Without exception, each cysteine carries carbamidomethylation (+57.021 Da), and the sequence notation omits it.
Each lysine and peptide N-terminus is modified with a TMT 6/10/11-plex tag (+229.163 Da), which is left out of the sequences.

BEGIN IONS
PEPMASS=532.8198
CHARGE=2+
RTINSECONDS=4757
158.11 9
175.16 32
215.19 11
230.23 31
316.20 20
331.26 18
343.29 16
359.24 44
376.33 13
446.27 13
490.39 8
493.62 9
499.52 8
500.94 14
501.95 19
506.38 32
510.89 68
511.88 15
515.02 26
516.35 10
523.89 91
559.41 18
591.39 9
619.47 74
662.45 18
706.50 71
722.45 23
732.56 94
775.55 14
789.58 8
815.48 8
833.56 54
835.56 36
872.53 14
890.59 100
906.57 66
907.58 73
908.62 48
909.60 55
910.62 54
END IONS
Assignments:
175.16,y1 +R
446.27,y4 +LTG
559.41,y5 +L
706.50,y6 +F
359.24,b1 +E
506.38,b2 +F
619.47,b3 +L
732.56,b4 +L
833.56,b5 +T
890.59,b6 +G
158.11,y1-NH3
215.19,y2-NH3
316.20,y3-NH3
815.48,b5-H2O
872.53,b6-H2O
331.26,a1
591.39,a3
523.89,precursor-H2O^2
Top candidate: EFLLTGR
ID confidence: 99%
Could also be: none close
PTMs: only the fixed ones | Calculated mass: 1063.6229 Da | Precursor mass error: +2.0 ppm | Matched intensity: 53% | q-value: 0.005 | Protein match: Importin-4 (IPO4, Q8TEX9) | Position in protein: 528-534 | Observed mass: 1063.625 Da

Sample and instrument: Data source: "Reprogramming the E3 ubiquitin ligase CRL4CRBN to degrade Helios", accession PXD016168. Species sampled: Homo sapiens. Sample details: run type: fraction series; strain: Jurkat; material: cells; health: T-cell acute lymphoblastic leukemia cell line; time: 4 hours; tmt channels: vehicle (DMSO) x3, ALV1 1 µM, ALV2 1 µM; fraction: 23. Proteolytic enzyme: trypsin. These are CID spectra acquired on Orbitrap Fusion Lumos. Fragment m/z values are accurate only to about 0.5.